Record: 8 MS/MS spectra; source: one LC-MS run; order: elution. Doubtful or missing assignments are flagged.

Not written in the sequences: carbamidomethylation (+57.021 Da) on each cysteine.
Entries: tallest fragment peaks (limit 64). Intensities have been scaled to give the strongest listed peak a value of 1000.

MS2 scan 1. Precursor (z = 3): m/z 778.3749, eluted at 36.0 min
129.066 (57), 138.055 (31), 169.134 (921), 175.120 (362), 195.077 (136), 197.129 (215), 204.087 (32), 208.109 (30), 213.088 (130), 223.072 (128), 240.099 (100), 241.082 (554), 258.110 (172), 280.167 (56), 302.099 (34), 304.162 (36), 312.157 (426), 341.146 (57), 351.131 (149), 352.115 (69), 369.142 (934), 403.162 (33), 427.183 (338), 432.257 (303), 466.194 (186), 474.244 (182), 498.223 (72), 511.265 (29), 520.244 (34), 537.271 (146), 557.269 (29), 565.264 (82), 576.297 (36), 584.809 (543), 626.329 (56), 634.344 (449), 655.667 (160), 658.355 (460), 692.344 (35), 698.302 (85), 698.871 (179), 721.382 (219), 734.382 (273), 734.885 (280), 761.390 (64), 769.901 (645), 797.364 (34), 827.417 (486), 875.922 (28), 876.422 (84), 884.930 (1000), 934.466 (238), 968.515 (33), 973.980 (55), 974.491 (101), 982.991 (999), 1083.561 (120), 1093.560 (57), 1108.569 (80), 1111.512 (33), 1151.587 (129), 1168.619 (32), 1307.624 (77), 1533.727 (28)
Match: [Gln->pyro-Glu]-QEQPVDDAAEVPQREPEKER
ID confidence: firm, 99%
Fragment assignments:
  884.930 y15^2
  982.991 y17^2
  369.142 b3
  169.134 int(PV-CO)
  769.901 y13^2
  241.082 b2
  584.809 y9^2
  827.417 y14^2
  658.355 y5
  634.344 y10^2
  312.157 int(PVD)
  175.120 y1
  427.183 int(PVDD)
  432.257 y3
  734.885 y12^2 13C
  734.382 y12^2
  934.466 y16^2
  197.129 int(PV)
  466.194 b4
  698.871 y11^2
  258.110 int(EQ)
  655.667 y17^3
  351.131 b3-H2O
  537.271 a5
  213.088 a2
  1151.587 y9-NH3
  223.072 b2-H2O
  240.099 int(EQ-H2O)
  876.422 y15-NH3^2
  565.264 b5
  498.223 int(PVDDA)
  352.115 b3-NH3
  761.390 y13-NH3^2
  341.146 a3
  973.980 y17-H2O^2
  576.297 y9-NH3^2
  304.162 y2
  302.099 int(DDA)
  1168.619 y9
  511.265 int(PQRE)
  875.922 y15-H2O^2

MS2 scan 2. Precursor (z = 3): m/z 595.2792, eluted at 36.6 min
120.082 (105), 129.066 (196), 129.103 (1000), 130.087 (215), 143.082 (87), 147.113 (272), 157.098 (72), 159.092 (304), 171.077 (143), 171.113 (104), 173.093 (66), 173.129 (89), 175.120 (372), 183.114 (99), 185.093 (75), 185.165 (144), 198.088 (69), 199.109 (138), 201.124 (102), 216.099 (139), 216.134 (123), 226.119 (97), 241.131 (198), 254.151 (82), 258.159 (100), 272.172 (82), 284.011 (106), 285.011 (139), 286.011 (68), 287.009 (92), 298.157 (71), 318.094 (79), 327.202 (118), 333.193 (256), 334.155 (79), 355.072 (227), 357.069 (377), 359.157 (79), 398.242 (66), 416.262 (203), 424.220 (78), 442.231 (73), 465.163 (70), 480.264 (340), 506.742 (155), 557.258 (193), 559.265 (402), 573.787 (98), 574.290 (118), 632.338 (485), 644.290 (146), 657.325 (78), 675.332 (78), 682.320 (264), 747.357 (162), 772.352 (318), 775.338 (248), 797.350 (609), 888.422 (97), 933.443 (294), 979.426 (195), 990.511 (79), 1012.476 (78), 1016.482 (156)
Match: GASPTKDDSKDSDFWK
ID confidence: firm, 99%
Fragment assignments:
  129.103 y1-H2O
  797.350 y6
  480.264 y3
  772.352 b8
  159.092 Imm-W
  147.113 y1
  682.320 y5
  333.193 y2
  130.087 y1-NH3
  129.066 b2
  557.258 int(PTKDD)
  506.742 y8^2
  644.290 int(PTKDDS)
  216.099 b3
  327.202 int(PTK)
  120.082 Imm-F
  359.157 int(KDD)
  318.094 int(DDS)
  657.325 b7
  1012.476 y8
  442.231 int(PTKD)
  465.163 int(DSDF)
  198.088 b3-H2O
Likely interfering peptide: TRWDSELQR/2 at m/z 595.80, with y1 175.120, b2 258.159, y3 416.262, b4 559.265, y5 632.338, b6 775.338, b7 888.422, y7 933.443, b8 1016.482

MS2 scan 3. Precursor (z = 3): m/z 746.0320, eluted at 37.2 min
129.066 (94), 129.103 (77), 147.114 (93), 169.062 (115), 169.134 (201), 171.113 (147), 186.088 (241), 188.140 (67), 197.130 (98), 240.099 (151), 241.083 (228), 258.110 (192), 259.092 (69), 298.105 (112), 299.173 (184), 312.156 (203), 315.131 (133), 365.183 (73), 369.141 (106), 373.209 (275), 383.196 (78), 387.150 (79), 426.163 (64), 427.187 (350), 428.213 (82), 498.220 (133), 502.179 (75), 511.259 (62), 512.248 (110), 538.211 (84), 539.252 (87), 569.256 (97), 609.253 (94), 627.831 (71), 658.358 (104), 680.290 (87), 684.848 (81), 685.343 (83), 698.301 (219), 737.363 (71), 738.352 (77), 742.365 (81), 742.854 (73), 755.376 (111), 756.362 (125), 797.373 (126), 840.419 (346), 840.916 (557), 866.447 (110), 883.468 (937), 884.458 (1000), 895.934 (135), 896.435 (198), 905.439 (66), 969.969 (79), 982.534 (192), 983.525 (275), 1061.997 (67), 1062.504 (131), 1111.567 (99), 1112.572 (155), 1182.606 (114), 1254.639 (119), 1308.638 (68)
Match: IGQEQPVDDAAEVPQ[Deamidated]REPEK
ID confidence: firm, 99%
Fragment assignments:
  884.458 y7
  840.916 y15^2
  427.187 int(PVDD)
  373.209 y3
  983.525 y8
  312.156 int(PVD)
  896.435 y16-NH3^2
  258.110 int(DAA)
  299.173 b3
  1112.572 y9
  171.113 b2
  895.934 y16-H2O^2
  498.220 int(PVDDA)
  315.131 int(GQE)
  1062.504 y19^2 13C
  1254.639 y11
  866.447 y7-H2O
  512.248 int(PQ[Deamidated]RE)
  658.358 y5
  147.114 y1
  539.252 b5-NH3
  685.343 y12^2
  428.213 b4
  738.352 int(PQ[Deamidated]REPE)
  129.103 y1-H2O
  742.854 y13^2
  627.831 y11^2
  1061.997 y19^2

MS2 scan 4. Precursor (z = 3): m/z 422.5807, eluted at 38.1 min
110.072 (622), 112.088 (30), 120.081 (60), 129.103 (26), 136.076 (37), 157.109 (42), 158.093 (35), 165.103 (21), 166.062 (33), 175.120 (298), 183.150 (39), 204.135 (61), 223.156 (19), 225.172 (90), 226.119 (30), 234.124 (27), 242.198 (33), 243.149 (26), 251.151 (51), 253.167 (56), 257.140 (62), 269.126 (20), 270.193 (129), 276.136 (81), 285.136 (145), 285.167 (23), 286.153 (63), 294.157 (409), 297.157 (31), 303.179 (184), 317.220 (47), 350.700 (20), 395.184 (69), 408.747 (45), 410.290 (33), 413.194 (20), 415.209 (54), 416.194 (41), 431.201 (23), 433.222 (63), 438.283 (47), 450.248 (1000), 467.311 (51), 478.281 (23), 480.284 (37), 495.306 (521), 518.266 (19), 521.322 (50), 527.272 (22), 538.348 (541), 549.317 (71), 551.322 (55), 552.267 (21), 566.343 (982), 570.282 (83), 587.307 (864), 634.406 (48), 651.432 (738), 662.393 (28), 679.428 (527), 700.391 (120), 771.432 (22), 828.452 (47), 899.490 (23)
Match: RLPAGAIHFQR
ID confidence: firm, 99%
Fragment assignments:
  450.248 y3
  566.343 b6
  587.307 y4
  651.432 a7
  110.072 Imm-H
  538.348 a6
  679.428 b7
  495.306 b5
  294.157 y4^2
  175.120 y1
  303.179 y2
  285.136 int(HF)
  270.193 b2
  700.391 y5
  570.282 y4-NH3
  276.136 int(FQ)
  549.317 b6-NH3
  286.153 y2-NH3
  433.222 y3-NH3
  257.140 int(HF-CO)
  120.081 Imm-F
  253.167 b2-NH3
  251.151 int(IH)
  467.311 a5
  828.452 y7
  438.283 b4
  408.747 b8^2
  157.109 y1-H2O
  158.093 y1-NH3
  242.198 a2
  410.290 a4
  297.157 int(PAGA)
  226.119 int(PAG)
  112.088 Imm-R-NH3
  478.281 b5-NH3
  899.490 y8
  285.167 y2-H2O
  771.432 y6
  350.700 y5^2
  413.194 int(HFQ)
  223.156 int(IH-CO)

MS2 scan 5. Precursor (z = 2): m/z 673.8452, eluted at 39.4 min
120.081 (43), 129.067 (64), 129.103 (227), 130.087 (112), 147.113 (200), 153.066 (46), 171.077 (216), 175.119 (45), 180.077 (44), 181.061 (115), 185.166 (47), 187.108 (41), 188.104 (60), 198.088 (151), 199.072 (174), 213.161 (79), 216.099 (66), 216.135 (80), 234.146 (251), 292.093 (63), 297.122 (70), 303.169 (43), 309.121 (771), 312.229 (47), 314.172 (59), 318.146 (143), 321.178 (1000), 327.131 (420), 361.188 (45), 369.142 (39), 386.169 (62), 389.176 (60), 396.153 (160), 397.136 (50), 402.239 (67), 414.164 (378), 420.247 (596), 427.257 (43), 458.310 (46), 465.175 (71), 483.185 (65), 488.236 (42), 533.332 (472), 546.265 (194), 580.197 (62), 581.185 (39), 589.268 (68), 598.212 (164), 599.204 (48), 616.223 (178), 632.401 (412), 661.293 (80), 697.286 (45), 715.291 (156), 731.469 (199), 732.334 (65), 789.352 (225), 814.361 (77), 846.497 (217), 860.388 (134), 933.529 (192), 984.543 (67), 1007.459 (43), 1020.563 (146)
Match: [Gln->pyro-Glu]-QSQSSDVVIVSSK
ID confidence: firm, 99%
Fragment assignments:
  321.178 y3
  309.121 b3-H2O
  420.247 y4
  533.332 y5
  327.131 b3
  632.401 y6
  414.164 b4
  234.146 y2
  129.103 y1-H2O
  846.497 y8
  171.077 a2
  147.113 y1
  731.469 y7
  933.529 y9
  616.223 b6
  199.072 b2
  598.212 b6-H2O
  396.153 b4-H2O
  715.291 b7
  198.088 int(SQ-H2O)
  1020.563 y10
  181.061 b2-H2O
  130.087 y1-NH3
  216.135 y2-H2O
  213.161 int(VI)
  814.361 b8
  402.239 y4-H2O
  216.099 int(SQ)
  483.185 b5-H2O
  386.169 a4
  188.104 int(SQ-CO)
  314.172 int(DVV)
  397.136 b4-NH3
  185.166 int(VI-CO)
  312.229 int(VVI)
  697.286 b7-H2O
  303.169 y3-H2O
  427.257 int(DVVI)
  187.108 int(VS)

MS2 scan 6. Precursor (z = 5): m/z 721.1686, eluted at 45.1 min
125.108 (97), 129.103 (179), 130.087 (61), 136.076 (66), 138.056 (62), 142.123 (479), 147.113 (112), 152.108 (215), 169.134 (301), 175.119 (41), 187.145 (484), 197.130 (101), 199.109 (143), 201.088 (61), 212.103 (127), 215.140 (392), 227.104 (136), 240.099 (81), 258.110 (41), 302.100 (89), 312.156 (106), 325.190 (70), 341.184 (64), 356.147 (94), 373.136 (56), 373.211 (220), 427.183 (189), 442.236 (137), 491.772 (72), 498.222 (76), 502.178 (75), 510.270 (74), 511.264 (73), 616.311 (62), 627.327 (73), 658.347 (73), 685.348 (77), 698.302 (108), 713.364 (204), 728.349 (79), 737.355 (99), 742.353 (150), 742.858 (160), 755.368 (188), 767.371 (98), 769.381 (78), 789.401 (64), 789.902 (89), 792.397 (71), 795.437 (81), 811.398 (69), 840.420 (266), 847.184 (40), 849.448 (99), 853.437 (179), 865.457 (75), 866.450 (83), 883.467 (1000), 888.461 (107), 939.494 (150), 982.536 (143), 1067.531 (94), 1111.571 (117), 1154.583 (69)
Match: EELKGGTKKGKPNIGQEQPVDDAAEVPQREPEK
ID confidence: good, 90%
Fragment assignments:
  883.467 y7
  840.420 y15^2
  373.211 y3
  427.183 int(PVDD)
  129.103 y1-H2O
  742.858 y13^2 13C
  939.494 b27^3
  742.353 y13^2
  982.536 y8
  442.236 y7^2
  1111.571 y9
  147.113 y1
  312.156 int(PVD)
  356.147 int(EPE)
  302.100 int(DDA)
  866.450 y7-NH3
  769.381 y6-NH3
  498.222 int(PVDDA)
  865.457 y7-H2O
  510.270 int(PNIGQ)
  658.347 y5
  511.264 int(PQRE)
  627.327 y11^2
  491.772 y8^2
  325.190 int(PNI)
  130.087 y1-NH3
  373.136 int(DDAA)
  258.110 int(DAA)

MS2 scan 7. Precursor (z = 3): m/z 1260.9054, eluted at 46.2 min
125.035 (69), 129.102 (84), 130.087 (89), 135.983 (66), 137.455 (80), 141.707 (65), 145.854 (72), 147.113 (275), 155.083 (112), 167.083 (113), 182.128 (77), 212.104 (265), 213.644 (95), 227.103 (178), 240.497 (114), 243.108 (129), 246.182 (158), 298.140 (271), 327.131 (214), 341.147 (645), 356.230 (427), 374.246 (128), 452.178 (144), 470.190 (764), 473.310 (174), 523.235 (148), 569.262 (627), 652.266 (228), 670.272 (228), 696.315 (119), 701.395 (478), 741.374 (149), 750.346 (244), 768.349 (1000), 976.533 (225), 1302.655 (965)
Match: QAPGGEEVPAEEQDPSPEAADSASGAPNDFQNNVQVK via the M+1 peak
ID confidence: tentative, 60%
Fragment assignments:
  768.349 b8
  1302.655 y11
  470.190 int(EQDP)
  341.147 int(QDP)
  569.262 int(PGGEEV)
  701.395 y6
  356.230 y3-H2O
  147.113 y1
  298.140 int(PAE)
  212.104 int(PN)
  750.346 b8-H2O
  652.266 b7-NH3
  670.272 int(PAEEQD)
  976.533 y8
  327.131 int(PND)
  227.103 int(PE)
  473.310 y4
  246.182 y2
  243.108 int(QN)
  374.246 y3
  155.083 int(PG)
  130.087 y1-NH3
  129.102 y1-H2O

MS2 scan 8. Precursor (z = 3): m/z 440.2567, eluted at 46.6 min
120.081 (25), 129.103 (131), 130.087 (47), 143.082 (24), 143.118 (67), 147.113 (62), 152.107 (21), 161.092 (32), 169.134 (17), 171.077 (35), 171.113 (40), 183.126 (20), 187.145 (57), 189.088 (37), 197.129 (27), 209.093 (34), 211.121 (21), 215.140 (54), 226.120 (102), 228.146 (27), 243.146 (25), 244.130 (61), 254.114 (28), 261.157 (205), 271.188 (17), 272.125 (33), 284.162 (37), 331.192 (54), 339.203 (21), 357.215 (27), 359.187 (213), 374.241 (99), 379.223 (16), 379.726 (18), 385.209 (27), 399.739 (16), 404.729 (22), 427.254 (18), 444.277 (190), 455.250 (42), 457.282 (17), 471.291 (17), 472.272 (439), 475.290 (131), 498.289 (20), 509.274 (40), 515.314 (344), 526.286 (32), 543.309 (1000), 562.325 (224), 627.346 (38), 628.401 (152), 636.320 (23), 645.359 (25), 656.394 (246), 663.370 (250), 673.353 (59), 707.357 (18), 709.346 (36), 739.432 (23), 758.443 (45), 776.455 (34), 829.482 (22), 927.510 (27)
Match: RAMLALTSTLNK
ID confidence: firm, 99%
Fragment assignments:
  543.309 b5
  472.272 b4
  515.314 a5
  663.370 y6
  656.394 b6
  562.325 y5
  359.187 b3
  261.157 y2
  444.277 a4
  628.401 a6
  129.103 y1-H2O
  475.290 y4
  374.241 y3
  147.113 y1
  244.130 y2-NH3
  187.145 int(LT-CO)
  215.140 int(LT)
  331.192 a3
  130.087 y1-NH3
  758.443 y7-H2O
  455.250 b4-NH3
  189.088 int(TS)
  171.077 int(TS-H2O)
  776.455 y7
  526.286 b5-NH3
  161.092 int(TS-CO)
  228.146 b2
  197.129 int(LT-H2O)
  927.510 b9-H2O
  357.215 y3-NH3
  243.146 y2-H2O
  645.359 y6-H2O
  739.432 b7-H2O
  829.482 y8-H2O
  211.121 b2-NH3
  379.726 y7-H2O^2
  457.282 y4-H2O
  379.223 b7^2

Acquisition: The sample was taken from Homo sapiens. Fragmentation used: HCD.